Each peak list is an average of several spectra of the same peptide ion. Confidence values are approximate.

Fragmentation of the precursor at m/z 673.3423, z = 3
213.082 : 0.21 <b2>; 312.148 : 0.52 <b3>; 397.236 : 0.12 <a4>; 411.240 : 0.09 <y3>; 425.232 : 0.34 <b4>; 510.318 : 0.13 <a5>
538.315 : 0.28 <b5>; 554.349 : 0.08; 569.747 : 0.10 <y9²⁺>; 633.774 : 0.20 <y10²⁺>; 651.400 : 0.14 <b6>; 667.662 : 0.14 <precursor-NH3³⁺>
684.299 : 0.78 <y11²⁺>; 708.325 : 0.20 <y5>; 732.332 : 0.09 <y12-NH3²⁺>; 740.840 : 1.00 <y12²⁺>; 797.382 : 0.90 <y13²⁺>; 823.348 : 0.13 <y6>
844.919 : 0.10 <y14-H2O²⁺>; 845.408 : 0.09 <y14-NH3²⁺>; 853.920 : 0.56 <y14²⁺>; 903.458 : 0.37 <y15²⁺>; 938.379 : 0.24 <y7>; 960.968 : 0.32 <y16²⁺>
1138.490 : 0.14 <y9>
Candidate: PDVLLITQSLDDHC(cam)HVR
Reliability: 99%
Other contenders: none close
Modified residues: carbamidomethylation on C14
Matched intensity: 99%

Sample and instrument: Material from Zea mays was analysed. Fragmentation was carried out by CID.